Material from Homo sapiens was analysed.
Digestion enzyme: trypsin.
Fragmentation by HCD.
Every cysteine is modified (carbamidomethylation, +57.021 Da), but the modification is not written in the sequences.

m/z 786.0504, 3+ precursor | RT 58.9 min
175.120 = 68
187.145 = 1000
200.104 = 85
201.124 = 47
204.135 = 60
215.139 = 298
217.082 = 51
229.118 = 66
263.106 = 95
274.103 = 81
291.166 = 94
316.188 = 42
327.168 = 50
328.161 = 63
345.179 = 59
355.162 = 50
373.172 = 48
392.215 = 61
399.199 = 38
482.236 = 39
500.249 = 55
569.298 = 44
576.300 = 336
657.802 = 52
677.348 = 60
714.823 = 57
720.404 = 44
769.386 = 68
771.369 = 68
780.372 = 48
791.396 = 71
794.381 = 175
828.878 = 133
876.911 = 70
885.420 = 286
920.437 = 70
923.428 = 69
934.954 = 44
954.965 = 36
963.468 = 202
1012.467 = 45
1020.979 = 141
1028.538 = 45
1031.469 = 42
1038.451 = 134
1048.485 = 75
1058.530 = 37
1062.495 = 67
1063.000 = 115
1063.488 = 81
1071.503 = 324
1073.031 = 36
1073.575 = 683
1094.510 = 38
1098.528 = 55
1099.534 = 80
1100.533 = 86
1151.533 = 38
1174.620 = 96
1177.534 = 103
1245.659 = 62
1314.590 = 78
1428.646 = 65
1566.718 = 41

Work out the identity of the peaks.
y2 = 204.135; y3 = 291.166; y4 = 392.215; y6 = 576.300; y7 = 677.348; y8 = 791.396; y9 = 920.437; y10 = 1048.485; y11 = 1177.534; y12 = 1314.590; y12^2 = 657.802; y13 = 1428.646; y13^2 = 714.823; y14^2 = 771.369; y15^2 = 828.878; y16^2 = 885.420; y17^2 = 934.954; y18^2 = 963.468; y19^2 = 1020.979; y20^2 = 1071.503; b2 = 215.139; b3 = 316.188; y10-17 = 1031.469; y16-17^2 = 876.911; y19-17^2 = 1012.467; y20-18^2 = 1062.495; b6-18 = 569.298; a2 = 187.145; parent-17^3 = 780.372; LD-28 internal = 201.124; TD internal = 217.082; LD internal = 229.118; TDG internal = 274.103; TDGV internal = 373.172; y20-18^2 isotope = 1063.000

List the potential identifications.
TLTDGVLDINHEQENTPSTSGK
Probability: 99%

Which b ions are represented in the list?
b2 and b3.

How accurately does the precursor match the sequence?
The error is +4.4 ppm, given a calculated m/z of 786.0469.

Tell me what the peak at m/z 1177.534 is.
At m/z 1177.534: y11, corresponding to the last 11 residues (EQENTPSTSGK), charge 1+.

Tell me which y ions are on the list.
y2, y3, y4, y6, y7, y8, y9, y10, y11, y12, y13, y14, y15, y16, y17, y18, y19 and y20.